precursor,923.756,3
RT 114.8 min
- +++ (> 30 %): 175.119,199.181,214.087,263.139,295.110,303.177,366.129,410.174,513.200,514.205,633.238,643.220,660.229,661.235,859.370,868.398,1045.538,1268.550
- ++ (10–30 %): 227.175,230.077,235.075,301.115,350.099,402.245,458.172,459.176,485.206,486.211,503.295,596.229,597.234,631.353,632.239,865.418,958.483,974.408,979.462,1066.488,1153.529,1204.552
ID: LLEDGEDFGLNNALDSSNSM(ox)QTVQR [fairly confident, 90%]
Chemical formula: C113H181N33O46S
Explained intensity: 27%
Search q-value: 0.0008
Precursor neutral mass: 2768.246 Da
Assigned peaks: 175.119 y(1); 199.181 a(2); 227.175 b(2); 303.177 y(2); 402.245 y(3); 503.295 y(4); 631.353 y(5); 865.418 y(7); 979.462 y(8); 1066.488 y(9); 1153.529 y(10); 1204.552 y(11)-CH4SO; 1268.550 y(11)

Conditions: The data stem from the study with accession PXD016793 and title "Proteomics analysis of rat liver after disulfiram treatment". The sample comes from Rattus norvegicus. Sample conditions: strain: Sprague-Dawley; material: liver; treatment: disulfiram; dose: 100 mg/kg body weight; medium: standard diet; time: 12 weeks. Digestion: trypsin. Fragmentation by HCD; spectra measured on Q Exactive.